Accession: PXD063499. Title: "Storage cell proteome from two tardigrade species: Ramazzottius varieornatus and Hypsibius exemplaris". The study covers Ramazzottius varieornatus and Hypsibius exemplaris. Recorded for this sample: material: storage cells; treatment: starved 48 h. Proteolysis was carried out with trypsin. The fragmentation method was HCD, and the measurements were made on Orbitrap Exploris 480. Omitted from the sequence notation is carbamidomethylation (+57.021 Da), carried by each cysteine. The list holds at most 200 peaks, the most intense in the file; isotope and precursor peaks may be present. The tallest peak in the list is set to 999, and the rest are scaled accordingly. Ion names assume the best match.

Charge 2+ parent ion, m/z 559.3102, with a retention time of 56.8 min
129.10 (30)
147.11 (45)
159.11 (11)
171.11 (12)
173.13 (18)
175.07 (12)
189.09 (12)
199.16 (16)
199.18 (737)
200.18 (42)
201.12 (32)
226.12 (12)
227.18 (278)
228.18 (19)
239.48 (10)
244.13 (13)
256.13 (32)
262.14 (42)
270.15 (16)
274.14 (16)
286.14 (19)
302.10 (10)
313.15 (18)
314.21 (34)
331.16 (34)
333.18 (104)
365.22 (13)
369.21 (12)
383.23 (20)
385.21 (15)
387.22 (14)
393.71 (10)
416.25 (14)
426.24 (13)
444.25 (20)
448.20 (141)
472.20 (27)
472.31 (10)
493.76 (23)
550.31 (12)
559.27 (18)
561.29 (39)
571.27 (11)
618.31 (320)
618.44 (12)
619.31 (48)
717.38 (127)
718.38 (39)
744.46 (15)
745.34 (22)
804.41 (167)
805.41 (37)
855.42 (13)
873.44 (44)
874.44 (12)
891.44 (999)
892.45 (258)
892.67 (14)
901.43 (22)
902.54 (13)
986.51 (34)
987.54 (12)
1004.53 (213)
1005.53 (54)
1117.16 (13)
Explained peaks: 147.11 is y1 +K, 262.14 is y2 +D, 333.18 is y3 +A, 448.20 is y4 +D, 561.29 is y5 +I, 618.31 is y6 +G, 717.38 is y7 +V, 804.41 is y8 +S, 891.44 is y9 +S, 1004.53 is y10 +L, 227.18 is b2 +IL, 314.21 is b3 +S, 129.10 is y1-H2O, 244.13 is y2-H2O, 393.71 is y8-H2O(2+), 873.44 is y9-H2O, 986.51 is y10-H2O, 493.76 is y10-H2O(2+), 383.23 is b4-H2O, 199.18 is a2, 550.31 is prec-H2O(2+), 171.11 is internal GI, 173.13 is internal LS-CO, 175.07 is internal SS, 201.12 is internal LS, 256.13 is internal SSV-H2O, 274.14 is internal SSV, 286.14 is internal GID, 302.10 is internal DAD, 331.16 is internal SSVG, 385.21 is internal VGID, 200.18 is a2 M+1, 228.18 is b2 M+1, 619.31 is y6 M+1, 718.38 is y7 M+1, 805.41 is y8 M+1, 874.44 is y9-H2O M+1, 892.45 is y9 M+1, 1005.53 is y10 M+1
Sequence: ILSSVGIDADK (0.99)
Chemical formula: C48H84N12O18 | Precursor mass error: +2.9 ppm | Matched intensity: 92% | Bond coverage: 10 of 10 | Species: Hypsibius exemplaris | Observed mass: 1116.606 Da | Order not fixed by the main ion series: none